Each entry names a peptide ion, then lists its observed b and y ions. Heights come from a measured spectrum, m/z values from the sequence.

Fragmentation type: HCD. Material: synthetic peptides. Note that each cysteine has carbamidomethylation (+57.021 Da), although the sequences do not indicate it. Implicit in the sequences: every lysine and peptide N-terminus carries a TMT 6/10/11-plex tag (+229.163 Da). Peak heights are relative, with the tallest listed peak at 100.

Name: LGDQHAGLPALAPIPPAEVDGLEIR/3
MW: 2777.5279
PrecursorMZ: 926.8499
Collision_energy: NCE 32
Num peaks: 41
175.119 3 y1
288.203 8 y2
343.254 1 b1
390.714 9 b5^2
426.232 10 b6^2
454.743 43 b7^2
511.285 71 b8^2
515.303 13 b3
549.793 9 y10^2
559.811 13 b9^2
587.351 26 y5
595.330 71 b10^2
598.320 100 y11^2
643.361 7 b4
651.872 48 b11^2
687.391 63 b12^2
702.378 3 y6
703.388 2 y13^2
735.917 6 b13^2
738.906 1 y14^2
780.420 8 b5
792.459 7 b14^2
801.446 5 y7
851.457 7 b6
879.493 1 y17^2
908.479 12 b7
930.489 3 y8
1001.526 5 y9
1021.563 41 b8
1098.579 14 y10
1189.653 4 b10
1195.632 69 y11
1302.737 7 b11
1308.716 4 y12
1373.774 13 b12
1405.769 57 y13
1476.806 10 y14
1583.911 6 b14
1589.890 3 y15
1660.927 1 y16
1757.980 3 y17

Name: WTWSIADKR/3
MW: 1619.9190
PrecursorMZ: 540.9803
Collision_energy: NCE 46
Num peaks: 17
175.119 55 y1
266.692 100 y2^2
324.206 3 y3^2
416.250 42 b1
517.297 43 b2
532.377 36 y2
552.822 3 y7^2
603.346 3 y8^2
703.377 18 b3
718.441 5 y4
790.409 22 b4
831.525 3 y5
903.493 3 b5
918.557 8 y6
1089.557 5 b7
1104.636 3 y7
1205.684 5 y8

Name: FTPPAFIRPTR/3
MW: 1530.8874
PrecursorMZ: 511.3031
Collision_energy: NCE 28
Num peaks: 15
175.119 40 y1
187.113 4 y3^2
321.706 11 y5^2
373.219 51 y3
377.239 31 b1
395.240 4 y6^2
478.286 100 b2
479.285 24 y8^2
527.811 83 y9^2
575.339 4 b3
578.335 65 y10^2
580.345 35 b8^2
679.395 50 b10^2
743.429 53 b5
890.497 20 b6

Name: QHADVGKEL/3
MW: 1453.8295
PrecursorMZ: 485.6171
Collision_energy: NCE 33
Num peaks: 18
248.147 34 b2^2
283.666 14 b3^2
341.180 100 b4^2
358.229 10 b1
387.750 2 y5^2
390.714 9 b5^2
419.224 7 b6^2
495.288 21 b2
549.311 1 y8^2
566.325 3 b3
597.853 5 b7^2
618.402 7 y3
662.375 2 b8^2
675.424 38 y4
681.352 11 b4
774.492 12 y5
889.519 11 y6
960.556 2 y7

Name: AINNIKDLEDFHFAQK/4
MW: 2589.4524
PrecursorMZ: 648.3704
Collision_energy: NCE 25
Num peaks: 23
361.724 3 y4^2
376.276 8 y1
430.253 11 y5^2
503.787 66 y6^2
504.334 5 y2
556.863 3 b6^2
561.301 3 y7^2
575.371 33 y3
612.673 1 y11^3
614.377 18 b7^2
623.681 43 b12^3
642.377 3 b4
670.919 1 b8^2
672.703 33 b13^3
682.364 5 y9^2
696.382 20 b14^3
722.440 30 y4
735.440 6 b9^2
739.069 7 b15^3
764.091 1 y15^3
792.953 100 b10^2
866.488 30 b11^2
935.017 9 b12^2

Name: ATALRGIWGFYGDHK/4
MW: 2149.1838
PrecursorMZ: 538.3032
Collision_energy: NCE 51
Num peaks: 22
257.171 28 y2^2
301.207 11 b1
314.684 4 y3^2
343.195 5 y4^2
371.742 11 b5^2
376.276 100 y1
400.253 9 b6^2
402.255 15 b2
424.727 4 y5^2
456.795 6 b7^2
473.292 27 b3
513.335 28 y2
549.835 4 b8^2
578.345 21 b9^2
586.376 11 b4
628.362 3 y3
651.880 3 b10^2
685.383 6 y4
819.435 2 b13^2
848.446 2 y5
912.583 1 b7
1155.684 2 b9

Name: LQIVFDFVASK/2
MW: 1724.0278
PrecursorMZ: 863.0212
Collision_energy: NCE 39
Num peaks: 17
343.254 67 b1
376.276 45 y1
463.308 41 y2
471.313 100 b2
534.345 60 y3
584.397 77 b3
633.413 19 y4
683.465 53 b4
780.482 34 y5
830.534 15 b5
895.509 25 y6
945.561 60 b6
1042.577 42 y7
1092.629 16 b7
1141.646 21 y8
1191.698 22 b8
1254.729 13 y9